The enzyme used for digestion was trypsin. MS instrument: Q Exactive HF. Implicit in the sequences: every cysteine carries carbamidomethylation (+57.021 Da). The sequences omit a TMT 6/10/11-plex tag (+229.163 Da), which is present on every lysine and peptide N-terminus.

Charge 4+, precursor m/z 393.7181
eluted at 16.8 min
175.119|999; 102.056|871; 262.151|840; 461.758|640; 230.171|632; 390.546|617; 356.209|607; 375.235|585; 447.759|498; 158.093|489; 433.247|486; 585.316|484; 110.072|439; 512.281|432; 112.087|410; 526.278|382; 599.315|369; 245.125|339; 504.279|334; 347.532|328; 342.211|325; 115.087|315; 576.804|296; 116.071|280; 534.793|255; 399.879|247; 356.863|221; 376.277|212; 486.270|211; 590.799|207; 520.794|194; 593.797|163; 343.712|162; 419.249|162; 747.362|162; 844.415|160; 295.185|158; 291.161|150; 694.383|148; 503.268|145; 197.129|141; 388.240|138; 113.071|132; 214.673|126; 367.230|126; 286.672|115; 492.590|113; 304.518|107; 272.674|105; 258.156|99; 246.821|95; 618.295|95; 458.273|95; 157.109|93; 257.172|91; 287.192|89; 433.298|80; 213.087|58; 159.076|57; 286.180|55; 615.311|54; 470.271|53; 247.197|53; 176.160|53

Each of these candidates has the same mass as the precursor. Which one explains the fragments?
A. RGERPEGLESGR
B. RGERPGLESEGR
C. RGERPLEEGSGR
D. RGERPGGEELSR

Answer: D
Matched fragment ions of the b and y series: 5 for A, 5 for B, 5 for C and 13 for D.

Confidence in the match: 99%
Peak assignments:
102.056: imm. E
112.087: imm. R-NH3
157.109: y1-H2O
158.093: y1-NH3
175.119: y1
230.171: cleaved tag
245.125: y2-NH3
262.151: y2
286.672: b3^2
356.209: b4-NH3^2
356.863: b8^3
375.235: y3
399.879: b9^3
433.247: b6-NH3^2
461.758: b7-NH3^2
470.271: b7^2
486.270: y4-H2O
504.279: y4
526.278: b8-NH3^2
534.793: b8^2
590.799: b9-NH3^2
593.797: y11^2
599.315: b9^2
615.311: y5-H2O
747.362: y7
844.415: y8